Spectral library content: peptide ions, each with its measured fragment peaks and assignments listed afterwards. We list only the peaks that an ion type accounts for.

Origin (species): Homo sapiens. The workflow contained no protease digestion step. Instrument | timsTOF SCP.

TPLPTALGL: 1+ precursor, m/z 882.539
252.137 : 4 int(PTA-18)
270.149 : 7 int(PTA)
312.195 : 7 b3
355.237 : 10 y4-18
373.247 : 2 y4
383.232 : 17 int(LPTA)
391.235 : 3 b4-18
409.248 : 7 b4
440.254 : 5 int(PTALG)
474.294 : 2 y5
480.284 : 5 int(PLPTA)
482.299 : 1 a5
492.285 : 4 b5-18
510.294 : 11 b5
553.338 : 17 y6-18
563.321 : 17 b6-18
571.347 : 100 y6
581.332 : 36 b6
593.367 : 6 int(PLPTAL)
666.422 : 19 y7-18
676.406 : 17 b7-18
684.432 : 18 y7
694.415 : 48 b7
723.442 : 3 a8
733.427 : 7 b8-18
751.439 : 15 b8
781.486 : 8 y8
864.524 : 10 precursor-18
Chance of being right: 99%

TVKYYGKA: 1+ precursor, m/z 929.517
275.172 : 6 y3
327.134 : 2 int(YY)
329.221 : 9 b3
438.239 : 37 y4
439.235 : 5 y4+i
455.229 : 10 int(KYY)
464.288 : 3 a4
474.275 : 18 b4-18
492.283 : 63 b4
512.251 : 15 int(KYYG)
601.301 : 63 y5
627.351 : 11 a5
637.330 : 8 b5-18
655.347 : 66 b5
684.373 : 4 a6
694.359 : 5 b6-18
712.369 : 36 b6
729.395 : 57 y6
822.446 : 6 b7-18
840.467 : 100 b7
911.504 : 19 precursor-18
Chance of being right: 99%

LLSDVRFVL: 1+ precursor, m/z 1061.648
378.241 : 3 y3
415.219 : 4 int(LSDV)
502.316 : 4 int(VRFV)
510.312 : 3 b5-18
517.308 : 3 y4-17
534.347 : 5 y4
633.410 : 100 y5
667.377 : 5 b6-17
684.410 : 14 b6
685.405 : 3 b6+i
748.446 : 2 y6
803.476 : 3 a7
814.452 : 4 b7-17
831.471 : 4 b7
931.538 : 2 y8-17
948.562 : 20 y8
1043.637 : 7 precursor-18
Chance of being right: 99%

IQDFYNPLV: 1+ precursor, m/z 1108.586
242.152 : 16 b2
325.188 : 22 int(NPL)
328.225 : 70 y3
357.179 : 100 b3
391.167 : 65 int(QDF)
424.260 : 16 y4-18
425.182 : 22 int(FYN)
426.166 : 36 int(DFY)
442.268 : 30 y4
476.253 : 74 a4
488.245 : 16 int(YNPL)
504.247 : 92 b4
522.239 : 10 int(FYNP)
540.210 : 39 int(DFYN)
554.224 : 44 int(QDFY)
639.313 : 52 a5
667.312 : 52 b5
753.364 : 25 a6
763.345 : 17 b6-18
764.329 : 67 b6-17
781.352 : 51 b6
878.418 : 18 b7
974.474 : 9 b8-17
Chance of being right: 99%

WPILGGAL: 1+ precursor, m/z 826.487
284.140 : 13 b2
324.229 : 24 int(PIL)
397.226 : 64 b3
430.267 : 21 y5
482.315 : 35 a4
509.307 : 29 int(PILGGA)
510.309 : 48 b4
539.334 : 22 a5
543.353 : 12 y6
567.331 : 33 b5
640.404 : 74 y7
667.395 : 24 a7
695.386 : 68 b7
809.463 : 100 precursor-17
Chance of being right: 95%